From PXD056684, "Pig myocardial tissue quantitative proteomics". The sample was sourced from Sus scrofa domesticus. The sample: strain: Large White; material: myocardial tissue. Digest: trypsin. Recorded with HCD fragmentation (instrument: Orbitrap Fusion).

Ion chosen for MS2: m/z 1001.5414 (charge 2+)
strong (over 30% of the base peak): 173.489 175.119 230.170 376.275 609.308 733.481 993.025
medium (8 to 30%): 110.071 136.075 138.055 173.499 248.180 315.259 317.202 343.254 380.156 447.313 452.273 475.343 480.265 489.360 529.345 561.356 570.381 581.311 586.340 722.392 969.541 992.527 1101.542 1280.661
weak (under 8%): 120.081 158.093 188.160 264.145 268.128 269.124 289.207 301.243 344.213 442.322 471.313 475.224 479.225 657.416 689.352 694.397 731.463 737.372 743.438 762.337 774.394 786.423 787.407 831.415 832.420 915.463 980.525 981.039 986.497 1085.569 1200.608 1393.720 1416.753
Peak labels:
mz,ion
230.170,cleaved tag
376.275,y1
993.025,parent-NH3 2+
586.340,b3
343.254,b1
315.259,a1
561.356,y3
447.313,y2
915.463,b6
731.463,y5
471.313,b2
786.423,b5
1085.569,b8
986.497,b7
1416.753,y11
ID: [+229.1629]-LQDAEEAVE[+57.0215]AVNAK[+229.1629] 90%
PTMs: a TMT 6/10/11-plex tag on the N-terminus, carbamidomethylation on E9 and a TMT 6/10/11-plex tag on K14 | Chemical formula: C80[13C]8H146N20[15N]2O30 | Share of listed intensity explained: 34% | Bonds covered: 11 of 13 | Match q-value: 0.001 | Order not fixed by the main ion series: A4-E5, A10-V11